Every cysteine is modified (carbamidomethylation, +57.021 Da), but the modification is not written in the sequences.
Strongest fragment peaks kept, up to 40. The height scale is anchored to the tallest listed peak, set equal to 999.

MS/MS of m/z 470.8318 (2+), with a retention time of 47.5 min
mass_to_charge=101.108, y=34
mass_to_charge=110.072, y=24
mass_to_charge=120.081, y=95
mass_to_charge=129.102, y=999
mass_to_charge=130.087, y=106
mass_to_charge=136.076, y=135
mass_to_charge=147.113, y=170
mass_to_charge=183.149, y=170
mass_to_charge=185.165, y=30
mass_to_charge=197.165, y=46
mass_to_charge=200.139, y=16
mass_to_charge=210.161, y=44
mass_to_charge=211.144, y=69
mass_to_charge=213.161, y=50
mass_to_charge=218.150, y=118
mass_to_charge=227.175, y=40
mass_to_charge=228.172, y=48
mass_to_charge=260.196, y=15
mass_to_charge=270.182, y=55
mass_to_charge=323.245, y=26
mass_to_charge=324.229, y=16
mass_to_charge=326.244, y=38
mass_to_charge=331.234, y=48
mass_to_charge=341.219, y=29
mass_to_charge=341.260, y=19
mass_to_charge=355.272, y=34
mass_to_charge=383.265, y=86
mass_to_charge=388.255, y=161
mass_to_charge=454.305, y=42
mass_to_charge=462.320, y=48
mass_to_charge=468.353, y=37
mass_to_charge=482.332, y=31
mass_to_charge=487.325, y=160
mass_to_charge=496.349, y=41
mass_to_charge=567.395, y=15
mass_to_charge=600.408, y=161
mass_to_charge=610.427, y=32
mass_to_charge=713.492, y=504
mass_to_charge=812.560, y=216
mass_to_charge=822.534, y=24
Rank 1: KVLLVGLAK (confidence 0.99)
Mods: none
Error: +1.0 ppm
Share of listed intensity explained: 82%
Bonds covered: 8 of 8
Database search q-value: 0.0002
Source protein: UDP-N-acetylmuramoylalanine--D-glutamate ligase (murD, Q182Y7)
Protein positions: 7-15
Stretches of unproven order: none
What each peak is:
mass_to_charge=101.108, y=34, assignment=a1
mass_to_charge=110.072, y=24, assignment=?
mass_to_charge=120.081, y=95, assignment=?
mass_to_charge=129.102, y=999, assignment=y1-H2O
mass_to_charge=130.087, y=106, assignment=y1-NH3
mass_to_charge=136.076, y=135, assignment=?
mass_to_charge=147.113, y=170, assignment=y1
mass_to_charge=183.149, y=170, assignment=?
mass_to_charge=185.165, y=30, assignment=int VL-CO
mass_to_charge=197.165, y=46, assignment=?
mass_to_charge=200.139, y=16, assignment=y2-H2O
mass_to_charge=210.161, y=44, assignment=b2-H2O
mass_to_charge=211.144, y=69, assignment=b2-NH3
mass_to_charge=213.161, y=50, assignment=int VL
mass_to_charge=218.150, y=118, assignment=y2
mass_to_charge=227.175, y=40, assignment=int LL
mass_to_charge=228.172, y=48, assignment=b2
mass_to_charge=260.196, y=15, assignment=?
mass_to_charge=270.182, y=55, assignment=int LVG
mass_to_charge=323.245, y=26, assignment=b3-H2O
mass_to_charge=324.229, y=16, assignment=b3-NH3
mass_to_charge=326.244, y=38, assignment=int VLL
mass_to_charge=331.234, y=48, assignment=y3
mass_to_charge=341.219, y=29, assignment=int VGLA
mass_to_charge=341.260, y=19, assignment=?
mass_to_charge=355.272, y=34, assignment=?
mass_to_charge=383.265, y=86, assignment=int LLVG
mass_to_charge=388.255, y=161, assignment=y4
mass_to_charge=454.305, y=42, assignment=?
mass_to_charge=462.320, y=48, assignment=parent-NH3++
mass_to_charge=468.353, y=37, assignment=?
mass_to_charge=482.332, y=31, assignment=?
mass_to_charge=487.325, y=160, assignment=y5
mass_to_charge=496.349, y=41, assignment=?
mass_to_charge=567.395, y=15, assignment=?
mass_to_charge=600.408, y=161, assignment=y6
mass_to_charge=610.427, y=32, assignment=b6
mass_to_charge=713.492, y=504, assignment=y7
mass_to_charge=812.560, y=216, assignment=y8
mass_to_charge=822.534, y=24, assignment=?

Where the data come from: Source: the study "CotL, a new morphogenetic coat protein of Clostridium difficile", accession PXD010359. The analysed material came from Clostridioides difficile 630. The sample: strain: 630; material: spores; extract: total spore proteins, urea 8 M. Digested with trypsin. Precursors were fragmented using HCD; instrument: Q Exactive HF.